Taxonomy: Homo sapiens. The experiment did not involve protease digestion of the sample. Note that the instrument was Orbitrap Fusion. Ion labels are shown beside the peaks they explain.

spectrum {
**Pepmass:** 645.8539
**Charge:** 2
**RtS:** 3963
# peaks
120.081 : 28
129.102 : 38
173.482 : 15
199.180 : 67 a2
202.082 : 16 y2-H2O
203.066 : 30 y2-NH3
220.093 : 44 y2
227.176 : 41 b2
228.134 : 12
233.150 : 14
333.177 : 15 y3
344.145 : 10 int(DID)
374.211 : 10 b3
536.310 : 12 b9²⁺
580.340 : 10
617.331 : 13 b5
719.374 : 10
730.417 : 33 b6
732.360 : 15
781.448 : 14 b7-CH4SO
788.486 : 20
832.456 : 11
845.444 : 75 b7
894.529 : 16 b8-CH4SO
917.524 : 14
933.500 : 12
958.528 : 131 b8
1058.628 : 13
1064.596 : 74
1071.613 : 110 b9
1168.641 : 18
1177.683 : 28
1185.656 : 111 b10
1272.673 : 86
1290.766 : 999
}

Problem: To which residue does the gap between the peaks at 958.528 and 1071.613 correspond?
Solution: For a gap of 113.085, the match is leucine or isoleucine (L/I), with residue mass 113.084.

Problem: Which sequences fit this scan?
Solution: ILM(+15.99)KDIDILNS, 0.99

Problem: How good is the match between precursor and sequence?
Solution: The expected m/z is 645.8523, making the error +2.4 ppm.